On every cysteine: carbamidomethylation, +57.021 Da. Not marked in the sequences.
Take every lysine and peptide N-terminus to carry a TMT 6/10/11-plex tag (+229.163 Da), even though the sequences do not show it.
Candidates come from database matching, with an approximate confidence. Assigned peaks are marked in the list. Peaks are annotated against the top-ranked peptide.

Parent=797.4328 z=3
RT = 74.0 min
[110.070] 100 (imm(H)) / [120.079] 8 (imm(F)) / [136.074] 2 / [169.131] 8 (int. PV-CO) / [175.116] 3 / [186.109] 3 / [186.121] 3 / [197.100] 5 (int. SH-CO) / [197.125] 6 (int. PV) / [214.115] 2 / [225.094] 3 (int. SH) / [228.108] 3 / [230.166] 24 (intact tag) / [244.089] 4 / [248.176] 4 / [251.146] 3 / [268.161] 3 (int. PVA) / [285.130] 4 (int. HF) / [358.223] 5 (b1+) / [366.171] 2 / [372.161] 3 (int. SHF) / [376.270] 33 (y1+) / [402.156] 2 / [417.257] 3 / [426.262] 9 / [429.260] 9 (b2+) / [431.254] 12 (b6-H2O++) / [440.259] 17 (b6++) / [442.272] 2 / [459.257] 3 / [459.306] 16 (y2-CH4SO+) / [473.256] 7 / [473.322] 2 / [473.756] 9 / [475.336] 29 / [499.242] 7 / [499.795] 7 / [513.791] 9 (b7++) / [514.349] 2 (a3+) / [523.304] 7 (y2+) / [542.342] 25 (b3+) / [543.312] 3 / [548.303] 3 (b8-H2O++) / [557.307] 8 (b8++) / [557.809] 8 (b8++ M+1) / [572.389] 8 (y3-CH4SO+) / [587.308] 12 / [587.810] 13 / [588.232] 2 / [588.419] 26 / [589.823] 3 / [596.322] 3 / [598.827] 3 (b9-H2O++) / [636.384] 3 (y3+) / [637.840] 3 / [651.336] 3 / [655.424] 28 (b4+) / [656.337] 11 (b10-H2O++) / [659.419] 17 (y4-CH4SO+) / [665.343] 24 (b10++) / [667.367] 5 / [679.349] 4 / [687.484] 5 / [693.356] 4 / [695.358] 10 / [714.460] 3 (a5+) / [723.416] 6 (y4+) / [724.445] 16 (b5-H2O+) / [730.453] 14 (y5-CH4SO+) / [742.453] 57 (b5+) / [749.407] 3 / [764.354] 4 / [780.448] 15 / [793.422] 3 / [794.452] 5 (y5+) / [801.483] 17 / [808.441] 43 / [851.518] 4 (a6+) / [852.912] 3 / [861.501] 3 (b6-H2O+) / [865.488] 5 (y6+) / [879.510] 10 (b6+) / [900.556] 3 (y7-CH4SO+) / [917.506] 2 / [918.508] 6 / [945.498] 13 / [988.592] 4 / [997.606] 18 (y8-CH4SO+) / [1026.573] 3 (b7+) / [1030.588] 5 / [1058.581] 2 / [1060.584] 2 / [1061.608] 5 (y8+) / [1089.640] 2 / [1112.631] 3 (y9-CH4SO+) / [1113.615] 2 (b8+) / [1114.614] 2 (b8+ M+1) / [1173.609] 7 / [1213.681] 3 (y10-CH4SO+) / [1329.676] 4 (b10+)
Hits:
1) QAILSHFSTDPVAASIM[+15.9949]K: very strong
Mods: oxidation on M17
Elemental formula: C101[13C]8H178N24[15N]2O31S
Theoretical neutral mass: 2389.3081 Da
Explained intensity: 63%
Backbone bonds with an ion: 15 of 17
Source protein: UBX domain-containing protein 6 (Ubxn6, Q99PL6)
Organism: Mus musculus

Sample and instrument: The analysed material came from Mus musculus. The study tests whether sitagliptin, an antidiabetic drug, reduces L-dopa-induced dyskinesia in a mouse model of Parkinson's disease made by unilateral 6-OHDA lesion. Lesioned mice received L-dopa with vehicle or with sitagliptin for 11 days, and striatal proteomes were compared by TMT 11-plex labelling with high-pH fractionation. Recorded for this sample: run type: fraction series; material: striatum; mixed conditions: vehicle + L-dopa and sitagliptin + L-dopa; fraction: fraction 09. Proteins were subjected to digestion with trypsin. Recorded with HCD fragmentation (instrument: Orbitrap Exploris 240).